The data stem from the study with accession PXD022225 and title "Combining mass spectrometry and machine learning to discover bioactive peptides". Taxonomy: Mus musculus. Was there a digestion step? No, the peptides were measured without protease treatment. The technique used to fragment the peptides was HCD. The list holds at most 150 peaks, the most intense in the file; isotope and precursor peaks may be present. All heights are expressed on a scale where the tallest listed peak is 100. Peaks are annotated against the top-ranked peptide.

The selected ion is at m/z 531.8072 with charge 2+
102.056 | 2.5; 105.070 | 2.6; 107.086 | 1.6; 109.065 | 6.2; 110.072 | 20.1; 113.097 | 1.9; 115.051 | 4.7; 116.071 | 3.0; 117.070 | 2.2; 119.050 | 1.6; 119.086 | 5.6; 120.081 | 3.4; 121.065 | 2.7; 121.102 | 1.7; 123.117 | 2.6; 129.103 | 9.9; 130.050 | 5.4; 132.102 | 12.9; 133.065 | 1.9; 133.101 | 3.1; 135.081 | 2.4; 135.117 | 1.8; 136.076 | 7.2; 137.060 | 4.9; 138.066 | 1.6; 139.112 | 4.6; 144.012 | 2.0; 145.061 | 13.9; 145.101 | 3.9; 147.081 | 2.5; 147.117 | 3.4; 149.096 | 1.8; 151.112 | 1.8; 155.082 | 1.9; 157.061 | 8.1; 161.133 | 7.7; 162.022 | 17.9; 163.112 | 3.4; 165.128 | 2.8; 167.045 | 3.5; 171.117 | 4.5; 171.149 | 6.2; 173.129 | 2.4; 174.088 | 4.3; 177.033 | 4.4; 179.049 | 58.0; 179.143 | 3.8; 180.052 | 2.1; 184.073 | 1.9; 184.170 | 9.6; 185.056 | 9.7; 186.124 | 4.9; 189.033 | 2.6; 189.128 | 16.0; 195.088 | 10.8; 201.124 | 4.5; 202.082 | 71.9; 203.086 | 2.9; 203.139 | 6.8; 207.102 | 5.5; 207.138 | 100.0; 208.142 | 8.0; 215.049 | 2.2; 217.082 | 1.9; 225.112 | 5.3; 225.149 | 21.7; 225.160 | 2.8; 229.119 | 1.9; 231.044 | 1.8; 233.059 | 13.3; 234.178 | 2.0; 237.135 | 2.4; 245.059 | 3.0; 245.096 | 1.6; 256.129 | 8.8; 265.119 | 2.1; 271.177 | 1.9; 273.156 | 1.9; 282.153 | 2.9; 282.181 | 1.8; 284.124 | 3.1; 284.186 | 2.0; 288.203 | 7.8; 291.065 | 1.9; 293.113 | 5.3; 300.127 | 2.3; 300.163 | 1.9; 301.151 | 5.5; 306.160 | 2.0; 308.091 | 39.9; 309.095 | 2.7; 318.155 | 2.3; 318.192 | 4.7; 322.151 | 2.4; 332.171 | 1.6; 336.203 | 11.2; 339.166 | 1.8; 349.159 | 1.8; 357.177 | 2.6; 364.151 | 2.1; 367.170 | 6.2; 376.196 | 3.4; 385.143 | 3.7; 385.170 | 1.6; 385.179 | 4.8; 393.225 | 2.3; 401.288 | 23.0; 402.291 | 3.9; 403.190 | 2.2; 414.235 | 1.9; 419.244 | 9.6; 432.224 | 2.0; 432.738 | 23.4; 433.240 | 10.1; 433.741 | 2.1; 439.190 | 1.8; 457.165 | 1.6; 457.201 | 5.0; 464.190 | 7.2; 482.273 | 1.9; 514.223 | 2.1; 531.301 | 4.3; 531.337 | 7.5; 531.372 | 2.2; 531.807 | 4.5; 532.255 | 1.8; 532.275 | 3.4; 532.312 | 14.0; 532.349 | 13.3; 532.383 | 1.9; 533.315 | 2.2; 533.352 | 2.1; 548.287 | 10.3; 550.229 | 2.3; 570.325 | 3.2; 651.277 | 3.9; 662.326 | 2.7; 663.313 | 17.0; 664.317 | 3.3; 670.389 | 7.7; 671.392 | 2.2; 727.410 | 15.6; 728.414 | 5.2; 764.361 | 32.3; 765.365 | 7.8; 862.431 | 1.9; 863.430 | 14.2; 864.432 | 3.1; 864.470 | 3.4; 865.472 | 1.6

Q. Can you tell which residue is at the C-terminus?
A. The residue is leucine or isoleucine (L/I).

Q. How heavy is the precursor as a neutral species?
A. 1061.600 Da, found by subtracting 1.00728 from the m/z and multiplying the difference by 2.

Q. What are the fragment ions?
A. 110.072 [imm. H], 132.102 [y1], 171.149 [a2], 271.177 [y2-NH3], 288.203 [y2], 318.192 [b3-H2O], 336.203 [b3], 393.225 [b4], 401.288 [y3], 402.291 [y3 isotope], 432.738 [y8^2+], 433.240 [y8^2+ isotope], 433.741 [y8^2+ 2nd isotope], 482.273 [y9^2+], 531.807 [p^2+], 662.326 [b7], 670.389 [y6], 671.392 [y6 isotope], 727.410 [y7], 728.414 [y7 isotope], 864.470 [y8], 865.472 [y8 isotope]

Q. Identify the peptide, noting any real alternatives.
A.
  VVHGPGDIRL (prob. 99%)

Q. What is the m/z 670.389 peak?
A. Peak at m/z 670.389, assigned y6: the last 6 residues (PGDIRL), charge 1+.

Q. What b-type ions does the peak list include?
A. b3, b4 and b7.

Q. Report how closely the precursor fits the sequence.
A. The m/z should be 531.8064 in theory, so the error is +1.6 ppm.